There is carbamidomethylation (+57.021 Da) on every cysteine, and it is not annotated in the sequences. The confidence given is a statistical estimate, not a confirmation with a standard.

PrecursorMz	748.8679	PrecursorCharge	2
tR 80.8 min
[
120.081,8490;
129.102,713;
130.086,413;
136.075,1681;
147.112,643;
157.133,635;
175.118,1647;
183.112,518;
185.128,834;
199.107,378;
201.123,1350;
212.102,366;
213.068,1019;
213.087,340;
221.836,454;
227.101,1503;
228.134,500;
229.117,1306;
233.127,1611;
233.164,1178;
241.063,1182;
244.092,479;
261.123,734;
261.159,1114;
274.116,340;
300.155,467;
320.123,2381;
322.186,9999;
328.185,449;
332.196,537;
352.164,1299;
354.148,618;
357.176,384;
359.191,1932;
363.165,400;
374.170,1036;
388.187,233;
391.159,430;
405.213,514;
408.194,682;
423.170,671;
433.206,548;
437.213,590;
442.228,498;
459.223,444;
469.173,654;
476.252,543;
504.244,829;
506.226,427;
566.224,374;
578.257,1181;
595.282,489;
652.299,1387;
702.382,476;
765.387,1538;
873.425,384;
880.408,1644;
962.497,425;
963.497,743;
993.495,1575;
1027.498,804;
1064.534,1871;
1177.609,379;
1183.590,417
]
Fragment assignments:
* 175.118 = y1
* 322.186 = y2
* 437.213 = y3
* 595.282 = y5
* 652.299 = y6
* 765.387 = y7
* 880.408 = y8
* 993.495 = y9
* 1064.534 = y10
* 1177.609 = y11
* 320.123 = b3
* 433.206 = b4
* 504.244 = b5
* 578.257 = y5-NH3
* 405.213 = a4
* 157.133 = internal LA-CO
* 185.128 = internal LA
* 201.123 = internal LD-CO
* 228.134 = internal LGG
* 229.117 = internal LD
* 233.164 = internal FL-CO
* 261.159 = internal FL
* 300.155 = internal ALD
* 332.196 = internal FLA
* 120.081 = imm. F
Matches:
#1 GDFLALDLGGTN[+0.9840]FR, probability 99%
Modifications: deamidation on N12
Mass error: -6.3 ppm
Share of listed intensity explained: 62%
Cleavages seen: 10 of 13
Order not fixed by the main ion series: G1-F3, G10-T11

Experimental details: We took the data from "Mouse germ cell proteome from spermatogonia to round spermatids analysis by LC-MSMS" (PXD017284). The sample material stems from Mus musculus. Digest: trypsin. MS/MS on Q Exactive HF, fragmentation by HCD.